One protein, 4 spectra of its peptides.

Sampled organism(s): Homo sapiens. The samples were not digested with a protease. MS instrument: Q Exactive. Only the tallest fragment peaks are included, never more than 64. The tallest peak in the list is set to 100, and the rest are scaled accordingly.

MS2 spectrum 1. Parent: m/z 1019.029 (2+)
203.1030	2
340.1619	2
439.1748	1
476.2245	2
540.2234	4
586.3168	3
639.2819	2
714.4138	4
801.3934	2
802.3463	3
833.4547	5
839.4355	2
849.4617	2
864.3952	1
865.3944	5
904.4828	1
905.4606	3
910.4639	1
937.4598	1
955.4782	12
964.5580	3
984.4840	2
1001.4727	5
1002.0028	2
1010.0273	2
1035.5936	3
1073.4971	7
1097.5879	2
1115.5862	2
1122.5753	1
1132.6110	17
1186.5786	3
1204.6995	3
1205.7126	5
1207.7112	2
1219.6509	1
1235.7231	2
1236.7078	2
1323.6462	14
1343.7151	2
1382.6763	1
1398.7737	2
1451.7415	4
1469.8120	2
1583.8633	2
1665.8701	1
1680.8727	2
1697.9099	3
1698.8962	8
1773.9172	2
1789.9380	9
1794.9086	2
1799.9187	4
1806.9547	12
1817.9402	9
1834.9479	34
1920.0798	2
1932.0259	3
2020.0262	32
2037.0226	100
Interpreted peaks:
y2 +PS	203.10
y3 +H	340.16
y6 +ANN	639.28
y7 +Y	802.35
y10 +ASL	1073.50
y11 +L	1186.58
y12 +H	1323.65
y13 +K	1451.74
y15 +TL	1665.87
y15 2+	833.45
y16 +E	1794.91
b5	586.32
b6 +K	714.41
b8 +HL	964.56
b9 +A	1035.59
b11 +SL	1235.72
b12 +Y	1398.77
b13 +A	1469.81
b14 +N	1583.86
b15 +N	1697.91
b15 2+	849.46
b16 +H	1834.95
b17 +P	1932.03
b15-NH3	1680.87
b16-NH3	1817.94
a11	1207.71
a16	1806.95
prec-H2O 2+	1010.03
Candidate: NKETLKHLASLYANNHPS
Match probability: 0.99

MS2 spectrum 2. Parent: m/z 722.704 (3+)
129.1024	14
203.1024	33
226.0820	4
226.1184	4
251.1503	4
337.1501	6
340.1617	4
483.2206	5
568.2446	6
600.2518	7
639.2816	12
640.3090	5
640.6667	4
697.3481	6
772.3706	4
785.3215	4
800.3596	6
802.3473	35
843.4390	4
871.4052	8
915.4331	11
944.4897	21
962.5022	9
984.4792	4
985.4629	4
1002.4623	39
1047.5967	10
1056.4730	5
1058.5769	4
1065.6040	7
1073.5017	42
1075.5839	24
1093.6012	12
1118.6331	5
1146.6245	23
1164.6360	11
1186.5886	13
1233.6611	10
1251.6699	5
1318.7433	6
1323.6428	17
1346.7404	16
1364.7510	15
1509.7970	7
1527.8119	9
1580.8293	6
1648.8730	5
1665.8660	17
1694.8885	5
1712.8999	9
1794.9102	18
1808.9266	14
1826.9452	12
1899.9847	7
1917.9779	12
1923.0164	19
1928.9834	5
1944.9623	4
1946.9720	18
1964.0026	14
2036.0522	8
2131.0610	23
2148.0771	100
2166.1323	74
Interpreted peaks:
y2 +PS	203.10
y3 +H	340.16
y5 +NN	568.24
y6 +A	639.28
y7 +Y	802.35
y8 +L	915.43
y9 +S	1002.46
y10 +A	1073.50
y11 +L	1186.59
y12 +H	1323.64
y15 +TLK	1665.87
y16 +E	1794.91
y17 +K	1923.02
b9	1093.60
b10 +A	1164.64
b11 +S	1251.67
b12 +L	1364.75
b13 +Y	1527.81
b15 +AN	1712.90
b16 +N	1826.95
b17 +H	1964.00
y7-NH3	785.32
y10-NH3	1056.47
b2-H2O	226.08
b4-H2O	483.22
b6-H2O	697.35
b8-H2O	962.50
b9-H2O	1075.58
b10-H2O	1146.62
b11-H2O	1233.66
b12-H2O	1346.74
b13-H2O	1509.80
b14-H2O	1580.83
b15-H2O	1694.89
b16-H2O	1808.93
b17-NH3	1946.97
a9	1065.60
internal HL	251.15
Candidate: ENKETLKHLASLYANNHPS
Match probability: 0.99

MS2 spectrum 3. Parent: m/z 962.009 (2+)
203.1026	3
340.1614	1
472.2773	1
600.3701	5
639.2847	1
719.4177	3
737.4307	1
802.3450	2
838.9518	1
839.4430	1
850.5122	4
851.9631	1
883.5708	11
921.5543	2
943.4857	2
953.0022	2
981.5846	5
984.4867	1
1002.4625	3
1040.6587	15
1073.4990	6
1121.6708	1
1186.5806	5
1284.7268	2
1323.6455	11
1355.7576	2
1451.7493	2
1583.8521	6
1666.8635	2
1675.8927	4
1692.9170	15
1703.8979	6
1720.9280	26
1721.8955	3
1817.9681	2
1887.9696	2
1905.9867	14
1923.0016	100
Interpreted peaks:
y2 +PS	203.10
y3 +H	340.16
y6 +ANN	639.28
y7 +Y	802.35
y9 +SL	1002.46
y10 +A	1073.50
y11 +L	1186.58
y12 +H	1323.65
y13 +K	1451.75
b4	472.28
b5 +K	600.37
b6 +H	737.43
b7 +L	850.51
b8 +A	921.55
b10 +SL	1121.67
b11 +Y	1284.73
b12 +A	1355.76
b14 +NN	1583.85
b15 +H	1720.93
b16 +P	1817.97
b6-H2O	719.42
b15-NH3	1703.90
b15-H2O 2+	851.96
a15	1692.92
prec-H2O 2+	953.00
prec	1923.00
Candidate: KETLKHLASLYANNHPS
Match probability: 0.99

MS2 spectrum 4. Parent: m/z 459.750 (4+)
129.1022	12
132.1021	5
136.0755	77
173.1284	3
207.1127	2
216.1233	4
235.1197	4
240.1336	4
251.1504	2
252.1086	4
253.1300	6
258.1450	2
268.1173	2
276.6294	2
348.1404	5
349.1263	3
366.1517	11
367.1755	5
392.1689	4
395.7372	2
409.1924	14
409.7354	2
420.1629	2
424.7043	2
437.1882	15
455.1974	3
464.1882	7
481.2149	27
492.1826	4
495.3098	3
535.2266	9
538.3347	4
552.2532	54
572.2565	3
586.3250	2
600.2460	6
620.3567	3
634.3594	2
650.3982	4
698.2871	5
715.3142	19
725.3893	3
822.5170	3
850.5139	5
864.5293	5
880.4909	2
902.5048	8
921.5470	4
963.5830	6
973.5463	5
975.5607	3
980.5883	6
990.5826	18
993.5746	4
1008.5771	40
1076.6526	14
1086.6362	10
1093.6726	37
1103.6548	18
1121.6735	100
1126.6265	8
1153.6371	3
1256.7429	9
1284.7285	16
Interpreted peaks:
y2 +HP	253.13
y3 +N	367.18
y4 +N	481.21
y5 +A	552.25
y5 2+	276.63
y6 +Y	715.31
b2 +KE	258.15
b7	850.51
b8 +A	921.55
b9 +S	1008.58
b10 +L	1121.67
b11 +Y	1284.73
y2-H2O	235.12
y4-NH3	464.19
y5-NH3	535.23
y5-NH3 2+	268.12
y6-NH3	698.29
b2-H2O	240.13
b9-H2O	990.58
b10-H2O	1103.65
b11-NH3 2+	634.36
a7	822.52
a9	980.59
a10	1093.67
a11	1256.74
internal HL	251.15
internal NH	252.11
internal NNH	366.15
internal ANNH	437.19
imm Y	136.08
Candidate: KETLKHLASLYANNHP
Match probability: 0.99

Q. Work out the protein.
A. Carboxypeptidase D (CPD, O75976).

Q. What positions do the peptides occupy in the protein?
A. ENKETLKHLASLYANNHPS (1114-1132), NKETLKHLASLYANNHPS (1115-1132), KETLKHLASLYANNHP (1116-1131), KETLKHLASLYANNHPS (1116-1132).

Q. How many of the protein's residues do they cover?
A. They account for 19 of the protein's 1380 residues (1%).